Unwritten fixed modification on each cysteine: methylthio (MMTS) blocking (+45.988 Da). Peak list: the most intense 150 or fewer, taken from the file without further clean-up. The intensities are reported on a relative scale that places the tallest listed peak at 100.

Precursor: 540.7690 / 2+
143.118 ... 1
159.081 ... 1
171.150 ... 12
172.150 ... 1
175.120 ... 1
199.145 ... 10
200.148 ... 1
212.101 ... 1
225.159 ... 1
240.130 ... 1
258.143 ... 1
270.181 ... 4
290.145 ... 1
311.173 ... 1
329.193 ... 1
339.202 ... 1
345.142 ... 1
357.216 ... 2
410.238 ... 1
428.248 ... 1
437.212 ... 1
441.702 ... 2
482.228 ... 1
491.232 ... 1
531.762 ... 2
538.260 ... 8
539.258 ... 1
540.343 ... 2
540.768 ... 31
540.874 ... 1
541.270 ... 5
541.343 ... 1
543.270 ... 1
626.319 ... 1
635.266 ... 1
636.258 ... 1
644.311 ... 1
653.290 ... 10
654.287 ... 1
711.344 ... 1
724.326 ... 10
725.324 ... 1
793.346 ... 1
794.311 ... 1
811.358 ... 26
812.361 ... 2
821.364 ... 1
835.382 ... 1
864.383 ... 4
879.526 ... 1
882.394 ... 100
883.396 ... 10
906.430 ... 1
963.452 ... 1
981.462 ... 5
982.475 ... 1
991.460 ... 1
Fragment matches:
175.12 → y1 +R
290.15 → y2 +D
437.21 → y3 +F
538.26 → y4 +T
653.29 → y5 +D
724.33 → y6 +A
811.36 → y7 +S
882.39 → y8 +A
441.70 → y8++
981.46 → y9 +V
491.23 → y9++
199.15 → b2 +VV
270.18 → b3 +A
357.22 → b4 +S
428.25 → b5 +A
543.27 → b6 +D
906.43 → b9 +TFD
636.26 → y5-NH3
793.35 → y7-H2O
864.38 → y8-H2O
963.45 → y9-H2O
482.23 → y9-H2O++
339.20 → b4-H2O
410.24 → b5-H2O
626.32 → b7-H2O
171.15 → a2
531.76 → precursor-H2O++
540.77 → precursor++
240.13 → internal VAS-H2O
258.14 → internal VAS
345.14 → internal ASAD
172.15 → a2 iso1
200.15 → b2 iso1
539.26 → y4 iso1
541.27 → precursor++ iso1
654.29 → y5 iso1
725.32 → y6 iso1
812.36 → y7 iso1
883.40 → y8 iso1
982.48 → y9 iso1
Peptide candidates:
- VVASADTFDR [0.99]
Modified residues: none; Elemental formula: C46H73N13O17; Calculated mass: 1079.5247 Da; Backbone bonds with an ion: 9 of 9; Protein match: fumarate reductase (NADH) (Tb05.28F8.460, Q57W38); Location: 56-65

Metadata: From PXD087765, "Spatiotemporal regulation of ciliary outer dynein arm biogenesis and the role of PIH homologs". The origin of the sample is Trypanosoma brucei. YFP-IC1 captured on GFP-Trap beads (BioID2 baits on streptavidin beads); on-bead TCEP reduction, MMTS alkylation, overnight trypsin digestion, desalting; LC-MS/MS on TripleTOF 5600. Experimental condition: genotype: PIH1D1 RNAi knockdown. Protease for the digest: trypsin. MS instrument: TripleTOF 5600.